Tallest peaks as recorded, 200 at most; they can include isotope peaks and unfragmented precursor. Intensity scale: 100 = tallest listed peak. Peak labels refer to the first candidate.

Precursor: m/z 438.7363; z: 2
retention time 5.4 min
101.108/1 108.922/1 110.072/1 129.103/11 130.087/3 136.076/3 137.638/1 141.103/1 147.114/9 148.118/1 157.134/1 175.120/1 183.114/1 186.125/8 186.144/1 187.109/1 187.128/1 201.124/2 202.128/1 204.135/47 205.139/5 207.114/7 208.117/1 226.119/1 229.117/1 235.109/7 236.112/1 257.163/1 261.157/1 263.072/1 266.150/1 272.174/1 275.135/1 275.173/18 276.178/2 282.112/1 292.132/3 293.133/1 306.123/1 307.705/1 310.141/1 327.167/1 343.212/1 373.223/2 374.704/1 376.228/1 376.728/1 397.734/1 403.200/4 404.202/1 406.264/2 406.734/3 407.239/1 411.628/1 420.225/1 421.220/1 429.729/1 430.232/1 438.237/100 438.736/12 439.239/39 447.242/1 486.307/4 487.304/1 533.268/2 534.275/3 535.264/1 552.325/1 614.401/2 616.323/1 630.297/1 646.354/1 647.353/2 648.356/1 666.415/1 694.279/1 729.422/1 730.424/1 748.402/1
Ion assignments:
- 438.736: prec(2+)
- 486.307: y4
- 406.734: prec-CH4SO(2+)
- 614.401: y5
- 373.223: y3
- 307.705: y5(2+)
- 175.120: y1
- 272.174: y2
- 101.108: immonium K
- 263.072: b2
- 407.239: prec-CH4SO(2+)+i
- 429.729: prec-H2O(2+)
- 327.167: b3-CH4SO
Top candidate: M[Oxidation]DKLTPR (good)
Modifications: oxidation on M1
Elemental formula: C36H65N11O12S
Theoretical neutral mass: 875.4535 Da
Mass error: +5.2 ppm
Intensity explained: 9%
Bond coverage: 5 of 6
Organism: Acididesulfobacillus acetoxydans
Observed mass: 875.458 Da

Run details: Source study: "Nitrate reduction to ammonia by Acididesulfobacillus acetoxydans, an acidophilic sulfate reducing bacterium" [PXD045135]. The biological source of the sample is Acididesulfobacillus acetoxydans. Conditions of this sample: strain: DSM 29876; material: cells; medium: anoxic basal medium with glycerol and yeast extract; time: mid-exponential phase; treatment: nitrate as electron acceptor (20 mM nitrate). Digestion was done with trypsin. Run on Orbitrap Exploris 480, fragmented with HCD.